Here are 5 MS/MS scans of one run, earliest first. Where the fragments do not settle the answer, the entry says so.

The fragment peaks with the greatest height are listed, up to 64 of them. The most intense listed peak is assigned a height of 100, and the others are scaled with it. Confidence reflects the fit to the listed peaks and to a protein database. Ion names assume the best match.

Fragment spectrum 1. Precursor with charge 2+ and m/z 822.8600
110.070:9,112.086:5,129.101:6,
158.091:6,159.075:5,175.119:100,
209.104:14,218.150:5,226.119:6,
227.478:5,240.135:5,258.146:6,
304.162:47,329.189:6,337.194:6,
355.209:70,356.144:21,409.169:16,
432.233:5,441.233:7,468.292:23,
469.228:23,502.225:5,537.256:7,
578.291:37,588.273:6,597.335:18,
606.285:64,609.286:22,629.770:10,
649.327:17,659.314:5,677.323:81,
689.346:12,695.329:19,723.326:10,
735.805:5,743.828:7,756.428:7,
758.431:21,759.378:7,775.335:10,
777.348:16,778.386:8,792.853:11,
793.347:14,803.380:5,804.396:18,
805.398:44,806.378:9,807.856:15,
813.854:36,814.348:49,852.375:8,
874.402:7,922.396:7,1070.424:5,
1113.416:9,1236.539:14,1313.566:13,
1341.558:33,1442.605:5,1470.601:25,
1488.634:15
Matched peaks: y(1) 175.119, y(2) 304.162, y(6) 793.347, y(7) 922.396, y(10) 1236.539, y(12)++ 743.828, b(2) 159.075, b(3) 258.146, b(4) 409.169, b(5) 537.256, b(7) 723.326, b(8) 852.375, b(12) 1341.558, b(13) 1470.601, b(13)++ 735.805, y(1)-NH3 158.091, y(6)-H2O 775.335, b(3)-H2O 240.135, a(7) 695.329, a(12) 1313.566, a(13) 1442.605, prec-H2O++ 813.854, prec-NH3++ 814.348, immonium R-NH3 112.086
Ranked matches:
1. SAVEKGEELSC(cam)EER with a sodium ion in place of a proton (+21.982 Da); the site is not settled 90%
Neutral mass: 1643.705 Da

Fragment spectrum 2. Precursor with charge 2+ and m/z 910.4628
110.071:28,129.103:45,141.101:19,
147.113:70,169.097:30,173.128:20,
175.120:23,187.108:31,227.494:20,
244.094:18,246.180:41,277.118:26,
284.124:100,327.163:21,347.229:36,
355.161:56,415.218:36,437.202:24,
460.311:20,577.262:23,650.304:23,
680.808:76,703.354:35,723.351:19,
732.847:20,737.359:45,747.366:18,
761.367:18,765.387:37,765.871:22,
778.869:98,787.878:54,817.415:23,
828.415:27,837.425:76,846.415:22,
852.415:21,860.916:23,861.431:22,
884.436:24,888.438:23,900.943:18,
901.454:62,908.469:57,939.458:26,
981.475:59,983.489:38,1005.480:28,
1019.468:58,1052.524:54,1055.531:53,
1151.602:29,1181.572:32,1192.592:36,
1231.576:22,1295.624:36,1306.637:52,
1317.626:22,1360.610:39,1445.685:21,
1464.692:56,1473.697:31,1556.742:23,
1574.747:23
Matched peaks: y(1) 147.113, y(2) 246.180, y(3) 347.229, y(4) 460.311, y(7) 837.425, y(8) 908.469, y(9) 1055.531, y(10) 1192.592, y(11) 1306.637, y(12)++ 703.354, y(14)++ 817.415, y(15)++ 860.916, b(2) 187.108, b(4) 415.218, b(7) 765.387, b(9) 983.489, b(11) 1231.576, b(12) 1360.610, b(12)++ 680.808, b(13) 1473.697, b(13)++ 737.359, b(14) 1574.747, b(14)++ 787.878, y(1)-H2O 129.103, y(6)-NH3 723.351, y(15)-NH3++ 852.415, b(2)-H2O 169.097, b(7)-H2O 747.366, b(14)-H2O 1556.742, b(14)-H2O++ 778.869, b(15)-H2O++ 828.415, prec-H2O++ 901.454, immonium H 110.071
Ranked matches:
1. VSLDVNHFAPEELTVK with a sodium ion in place of a proton (+21.982 Da) (unlocalised) 90%
Neutral mass: 1818.911 Da

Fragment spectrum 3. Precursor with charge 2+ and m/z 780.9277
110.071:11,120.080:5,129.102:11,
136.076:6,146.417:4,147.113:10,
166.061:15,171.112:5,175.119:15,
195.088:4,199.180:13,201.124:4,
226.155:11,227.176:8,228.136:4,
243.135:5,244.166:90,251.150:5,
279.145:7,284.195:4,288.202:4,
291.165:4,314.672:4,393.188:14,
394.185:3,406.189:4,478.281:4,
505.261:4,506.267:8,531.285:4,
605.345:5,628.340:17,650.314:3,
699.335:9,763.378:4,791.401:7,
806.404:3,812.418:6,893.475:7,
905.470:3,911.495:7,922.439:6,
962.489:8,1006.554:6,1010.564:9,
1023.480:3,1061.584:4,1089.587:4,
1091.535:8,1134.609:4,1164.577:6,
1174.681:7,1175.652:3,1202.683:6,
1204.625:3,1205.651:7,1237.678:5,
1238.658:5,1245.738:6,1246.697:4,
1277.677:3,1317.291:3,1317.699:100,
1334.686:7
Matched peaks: no ion series assigned
Ranked matches: no confident match
Neutral mass: 1559.841 Da

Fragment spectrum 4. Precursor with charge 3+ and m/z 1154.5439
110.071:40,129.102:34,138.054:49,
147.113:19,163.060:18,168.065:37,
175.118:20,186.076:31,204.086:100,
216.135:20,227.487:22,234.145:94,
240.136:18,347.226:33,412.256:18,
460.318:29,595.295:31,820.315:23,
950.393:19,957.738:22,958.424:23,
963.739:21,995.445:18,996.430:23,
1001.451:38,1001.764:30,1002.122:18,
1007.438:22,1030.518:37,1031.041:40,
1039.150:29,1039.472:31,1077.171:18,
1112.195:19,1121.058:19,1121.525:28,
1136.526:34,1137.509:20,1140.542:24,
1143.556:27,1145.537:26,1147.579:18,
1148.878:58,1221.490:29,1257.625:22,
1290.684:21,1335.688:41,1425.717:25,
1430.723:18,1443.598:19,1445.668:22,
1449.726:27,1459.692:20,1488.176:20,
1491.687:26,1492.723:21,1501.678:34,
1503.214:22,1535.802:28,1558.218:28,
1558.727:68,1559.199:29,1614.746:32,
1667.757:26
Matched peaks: no ion series assigned
Ranked matches: unassigned
Neutral mass: 3460.610 Da

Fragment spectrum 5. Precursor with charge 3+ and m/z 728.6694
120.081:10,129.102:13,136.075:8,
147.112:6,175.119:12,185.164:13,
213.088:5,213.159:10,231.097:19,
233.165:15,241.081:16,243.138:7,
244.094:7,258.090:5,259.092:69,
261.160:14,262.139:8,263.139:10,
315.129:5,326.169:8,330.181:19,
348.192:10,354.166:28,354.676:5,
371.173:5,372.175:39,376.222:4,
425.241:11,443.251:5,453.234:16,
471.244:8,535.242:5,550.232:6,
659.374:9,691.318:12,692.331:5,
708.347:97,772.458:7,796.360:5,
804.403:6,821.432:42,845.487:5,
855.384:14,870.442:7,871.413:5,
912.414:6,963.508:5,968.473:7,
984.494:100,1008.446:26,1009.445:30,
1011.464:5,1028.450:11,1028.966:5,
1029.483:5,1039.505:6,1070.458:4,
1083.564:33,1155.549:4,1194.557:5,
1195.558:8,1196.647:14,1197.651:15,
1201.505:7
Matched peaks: y(1) 147.112, y(2) 262.139, y(6) 691.318, y(7) 804.403, y(9) 1070.458, y(10) 1201.505, y(15)++ 871.413, y(18)++ 1028.450, b(8) 870.442, b(15)++ 855.384, b(16)++ 912.414, y(1)-H2O 129.102, b(14)-NH3++ 796.360
Ranked matches:
1. KNEAAINEIMEDLDTNVDK with a sodium ion in place of a proton (+21.982 Da) (unlocalised) 40%
2. another sequence or form 60%
Neutral mass: 2182.986 Da

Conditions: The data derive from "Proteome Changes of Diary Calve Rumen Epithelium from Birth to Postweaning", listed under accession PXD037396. The origin of the sample is Bos taurus. Recorded for this sample: strain: Holstein; material: rumen epithelium. Proteolysis: trypsin. Which instrument and fragmentation? Q Exactive HF and HCD.